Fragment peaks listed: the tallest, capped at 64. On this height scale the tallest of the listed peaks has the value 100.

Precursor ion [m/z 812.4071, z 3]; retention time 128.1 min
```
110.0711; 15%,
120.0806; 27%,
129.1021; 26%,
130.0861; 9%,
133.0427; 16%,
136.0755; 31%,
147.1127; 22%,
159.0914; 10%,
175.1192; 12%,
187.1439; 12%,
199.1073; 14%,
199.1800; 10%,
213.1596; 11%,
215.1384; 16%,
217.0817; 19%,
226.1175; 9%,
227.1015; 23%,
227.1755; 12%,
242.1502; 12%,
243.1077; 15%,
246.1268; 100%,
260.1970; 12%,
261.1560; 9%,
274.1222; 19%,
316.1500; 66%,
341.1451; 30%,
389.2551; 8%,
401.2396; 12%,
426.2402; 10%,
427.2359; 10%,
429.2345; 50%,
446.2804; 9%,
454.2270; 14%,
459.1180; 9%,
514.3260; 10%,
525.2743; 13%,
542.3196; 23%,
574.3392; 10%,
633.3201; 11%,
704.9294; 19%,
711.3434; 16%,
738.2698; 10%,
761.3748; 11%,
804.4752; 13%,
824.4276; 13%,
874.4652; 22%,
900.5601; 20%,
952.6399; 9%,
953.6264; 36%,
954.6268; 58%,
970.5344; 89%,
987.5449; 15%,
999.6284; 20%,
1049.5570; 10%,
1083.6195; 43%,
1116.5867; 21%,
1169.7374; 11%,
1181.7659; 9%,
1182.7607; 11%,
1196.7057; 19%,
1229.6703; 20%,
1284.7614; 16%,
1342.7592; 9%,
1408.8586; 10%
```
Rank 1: C[Carbamidomethyl]IEDGYINQLLEIIQDEKNK
Confidence: 99%
Mods: carbamidomethylation on C1; Backbone bonds with an ion: 12 of 19; Species: Mus musculus; Measured neutral mass: 2434.199 Da; Order not shown by the fragments: C1-I2, E3-Y6, I7-Q9, D16-E17
Assignments: 129.1021 = y1-H2O+, 130.0861 = y1-NH3+, 133.0427 = a1+, 136.0755 = imm. Y, 147.1127 = y1+, 246.1268 = a2+, 261.1560 = y2+, 274.1222 = b2+, 389.2551 = y3+, 633.3201 = y5+, 738.2698 = b6+, 761.3748 = y6+, 874.4652 = y7+, 987.5449 = y8+, 1116.5867 = y9+, 1229.6703 = y10+, 1342.7592 = y11+

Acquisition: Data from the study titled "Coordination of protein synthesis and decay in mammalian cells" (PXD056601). The sample analysed here came from Mus musculus. The protease here was trypsin. MS instrument: Orbitrap Exploris 480 | fragmentation: HCD.